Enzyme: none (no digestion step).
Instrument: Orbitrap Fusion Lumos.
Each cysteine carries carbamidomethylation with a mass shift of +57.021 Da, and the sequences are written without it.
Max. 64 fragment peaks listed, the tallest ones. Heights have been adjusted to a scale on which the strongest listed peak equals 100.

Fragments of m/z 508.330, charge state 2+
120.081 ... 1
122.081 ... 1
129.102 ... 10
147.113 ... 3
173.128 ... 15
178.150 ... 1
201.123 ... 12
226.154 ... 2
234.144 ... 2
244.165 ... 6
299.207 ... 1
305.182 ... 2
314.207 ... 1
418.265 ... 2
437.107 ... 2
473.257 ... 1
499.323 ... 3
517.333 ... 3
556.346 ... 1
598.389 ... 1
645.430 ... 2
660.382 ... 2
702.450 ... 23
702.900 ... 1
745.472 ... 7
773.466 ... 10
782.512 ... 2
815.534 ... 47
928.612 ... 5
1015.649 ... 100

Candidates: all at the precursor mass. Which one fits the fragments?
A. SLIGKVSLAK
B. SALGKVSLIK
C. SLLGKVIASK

The peptide is SLLGKVIASK (C).

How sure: 99%
Peak labels: p+ at 1015.649, y8+ at 815.534, y7+ at 702.450, a2+ at 173.128, b2+ at 201.123, y1-H2O+ at 129.102, y9+ at 928.612, y5+ at 517.333, y1+ at 147.113, b5+ at 499.323, y2+ at 234.144, y3+ at 305.182, y6+ at 645.430, b8+ at 782.512, y4+ at 418.265, b6+ at 598.389, b3+ at 314.207, internal LGK at 299.207